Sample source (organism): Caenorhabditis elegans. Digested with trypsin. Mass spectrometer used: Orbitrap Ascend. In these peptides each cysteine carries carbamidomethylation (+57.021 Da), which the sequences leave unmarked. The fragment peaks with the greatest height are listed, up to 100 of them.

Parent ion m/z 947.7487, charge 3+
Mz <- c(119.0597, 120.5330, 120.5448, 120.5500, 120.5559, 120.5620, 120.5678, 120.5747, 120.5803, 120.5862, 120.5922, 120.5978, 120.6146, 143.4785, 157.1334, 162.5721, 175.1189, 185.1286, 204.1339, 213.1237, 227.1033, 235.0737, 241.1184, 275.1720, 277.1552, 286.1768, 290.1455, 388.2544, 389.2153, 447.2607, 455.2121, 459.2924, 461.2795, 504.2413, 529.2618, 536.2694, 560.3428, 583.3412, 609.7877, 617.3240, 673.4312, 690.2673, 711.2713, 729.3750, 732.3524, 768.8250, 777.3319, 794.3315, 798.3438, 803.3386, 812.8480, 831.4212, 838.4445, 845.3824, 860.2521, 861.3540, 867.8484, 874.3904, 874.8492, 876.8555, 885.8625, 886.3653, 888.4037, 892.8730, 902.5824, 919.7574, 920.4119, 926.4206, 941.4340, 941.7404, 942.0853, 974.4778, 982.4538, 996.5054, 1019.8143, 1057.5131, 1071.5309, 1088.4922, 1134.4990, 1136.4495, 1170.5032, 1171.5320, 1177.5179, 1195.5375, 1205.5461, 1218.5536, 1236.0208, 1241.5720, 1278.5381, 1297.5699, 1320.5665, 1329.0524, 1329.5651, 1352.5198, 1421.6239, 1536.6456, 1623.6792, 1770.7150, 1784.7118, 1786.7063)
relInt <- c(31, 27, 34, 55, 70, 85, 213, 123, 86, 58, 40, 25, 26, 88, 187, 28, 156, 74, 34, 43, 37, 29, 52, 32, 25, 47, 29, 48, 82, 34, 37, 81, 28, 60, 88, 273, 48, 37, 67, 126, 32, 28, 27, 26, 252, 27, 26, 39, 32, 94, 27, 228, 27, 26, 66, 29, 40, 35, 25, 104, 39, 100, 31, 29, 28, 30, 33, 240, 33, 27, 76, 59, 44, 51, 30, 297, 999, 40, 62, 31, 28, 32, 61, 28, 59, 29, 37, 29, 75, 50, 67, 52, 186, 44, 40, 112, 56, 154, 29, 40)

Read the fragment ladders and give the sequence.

A neutral mass of 2840.224 Da follows from the precursor at m/z 947.7487 with charge 3+.

The y ions, taken from the C-terminus, build up from water plus a proton (19.018):
y1 175.1189: +156.1011 = R
y2 290.1455: +115.0266 = D
y3 389.2153: +99.0698 = V
y4 504.2413: +115.0260 = D
y5 617.3240: +113.0827 = L/I
y6 732.3524: +115.0284 = D
y7 831.4212: +99.0688 = V
y8 974.4778: +143.0566 = E(+14.02)
y9 1071.5309: +97.0531 = P
From the end of the y ladder to the whole peptide (MH+): 1769.70 = a gap (residues unknown)

From a start of one proton (1.007), the b ions read from the N-terminal end:
b2 185.1286: +184.1213 = a mass that would fit A + L/I
b3 286.1768: +101.0482 = T
b ion 874.3904: +588.2136 = a gap (residues unknown)
b ion 1134.4990: +260.1086 = a mass that would fit L/I + M(+15.99), or P + Y
b ion 1205.5461: +71.0471 = A
b ion 1320.5665: +115.0204 = D
b ion 1421.6239: +101.0574 = T
b ion 1536.6456: +115.0217 = D
b ion 1623.6792: +87.0336 = S
b ion 1770.7150: +147.0358 = M(+15.99)

That gives [gap 184.1213]T[gap 588.2136][gap 260.1086]ADTDSM(ox)PE(me)VDLDVDR; these steps do not settle the rest. I and L are not distinguished.

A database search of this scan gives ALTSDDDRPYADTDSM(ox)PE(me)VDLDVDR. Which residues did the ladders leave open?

184.1213 Da is AL, whose residues add up to 184.121.
588.2136 Da is SDDDR, whose residues add up to 588.214.
260.1086 Da is PY, whose residues add up to 260.116.
The peptide's calculated mass is 2840.229 Da.

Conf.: very likely, 90%
Peaks accounted for:
  157.1334 a2+
  175.1189 y1+
  185.1286 b2+
  213.1237 int. PE(me)-CO
  235.0737 int. SM(ox)
  241.1184 int. PE(me)
  286.1768 b3+
  290.1455 y2+
  389.2153 y3+
  455.2121 int. PE(me)VD
  504.2413 y4+
  536.2694 y9++
  609.7877 y10++
  617.3240 y5+
  732.3524 y6+
  768.8250 b14++
  803.3386 b15-H2O++
  831.4212 y7+
  874.3904 b8+
  876.8555 b16-H2O++
  885.8625 b16++
  926.4206 precursor-CH4SO+++
  941.7404 precursor-H2O+++
  974.4778 y8+
  1071.5309 y9+
  1134.4990 b10+
  1177.5179 y20++
  1205.5461 b11+
  1278.5381 y22++
  1320.5665 b12+
  1329.0524 y23++
  1421.6239 b13+
  1536.6456 b14+
  1623.6792 b15+
  1770.7150 b16+